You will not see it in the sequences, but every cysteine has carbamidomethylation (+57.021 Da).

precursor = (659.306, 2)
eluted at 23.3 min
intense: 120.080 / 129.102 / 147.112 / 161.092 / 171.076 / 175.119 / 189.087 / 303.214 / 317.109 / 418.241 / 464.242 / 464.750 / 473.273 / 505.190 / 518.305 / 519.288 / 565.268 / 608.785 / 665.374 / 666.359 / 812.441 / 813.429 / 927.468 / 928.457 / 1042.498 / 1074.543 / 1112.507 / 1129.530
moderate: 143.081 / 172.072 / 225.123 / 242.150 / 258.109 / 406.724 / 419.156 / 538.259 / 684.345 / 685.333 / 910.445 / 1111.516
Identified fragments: y1 147.112, y2 303.214, y3 418.241, y4 519.288, y5 666.359, y6 813.429, y7 928.457, y8 1042.498, y9 1129.530, y9++ 565.268, y10++ 608.785, b2 189.087, b5 505.190, y1-H2O 129.102, y7-H2O 910.445, y9-H2O 1111.516, y9-NH3 1112.507, b2-H2O 171.076, b3-H2O 258.109, a2 161.092, internal SND 317.109, Imm-F 120.080
Sequences that fit:
1. TSSNDFFTN[Deamidated]RK | highly likely
Monoisotopic mass: 1316.5997 Da; Bond coverage: 10 of 10; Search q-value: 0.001; Protein: Two component regulator three Y domain protein (Fjoh_0602, A5FMD2); Residues: 1187-1197; Organism: Flavobacterium johnsoniae; Neutral mass: 1316.597 Da

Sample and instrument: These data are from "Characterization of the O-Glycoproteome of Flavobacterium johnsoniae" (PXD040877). The analysed material came from Flavobacterium johnsoniae UW101. Digestion was done with trypsin. Instrument used: Orbitrap Fusion Lumos.